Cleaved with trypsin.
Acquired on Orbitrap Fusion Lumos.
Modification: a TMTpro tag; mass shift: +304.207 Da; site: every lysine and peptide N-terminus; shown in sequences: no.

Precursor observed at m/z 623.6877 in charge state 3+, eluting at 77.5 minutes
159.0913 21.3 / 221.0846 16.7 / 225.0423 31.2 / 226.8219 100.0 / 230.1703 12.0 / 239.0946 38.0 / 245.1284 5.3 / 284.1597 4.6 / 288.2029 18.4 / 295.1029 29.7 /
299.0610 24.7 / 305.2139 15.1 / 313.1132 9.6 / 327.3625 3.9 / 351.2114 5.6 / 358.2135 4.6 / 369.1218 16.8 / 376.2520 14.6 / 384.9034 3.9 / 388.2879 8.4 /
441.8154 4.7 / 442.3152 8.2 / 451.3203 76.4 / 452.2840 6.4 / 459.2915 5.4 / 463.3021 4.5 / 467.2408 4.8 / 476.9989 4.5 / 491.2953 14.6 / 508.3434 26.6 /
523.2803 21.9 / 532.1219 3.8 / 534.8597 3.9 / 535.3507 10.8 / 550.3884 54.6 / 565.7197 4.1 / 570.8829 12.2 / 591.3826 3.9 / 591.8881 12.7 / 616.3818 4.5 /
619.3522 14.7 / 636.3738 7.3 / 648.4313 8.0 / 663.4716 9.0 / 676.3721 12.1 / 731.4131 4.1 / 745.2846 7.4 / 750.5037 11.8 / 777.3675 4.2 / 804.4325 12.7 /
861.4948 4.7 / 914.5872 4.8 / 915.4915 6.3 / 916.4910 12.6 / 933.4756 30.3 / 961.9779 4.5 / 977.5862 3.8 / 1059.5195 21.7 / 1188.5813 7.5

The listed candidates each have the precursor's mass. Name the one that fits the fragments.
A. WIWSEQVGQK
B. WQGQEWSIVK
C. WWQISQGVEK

The answer is B. Ion types: b and y; matched: 2 for A, 9 for B and 2 for C.

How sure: 0.99
Ions assigned: 451.3203 -> y1 | 550.3884 -> y2 | 663.4716 -> y3 | 750.5037 -> y4 | 491.2953 -> b1 | 619.3522 -> b2 | 676.3721 -> b3 | 804.4325 -> b4 | 933.4756 -> b5 | 1188.5813 -> b7-18 | 463.3021 -> a1 | 159.0913 -> Imm-W | 305.2139 -> whole tag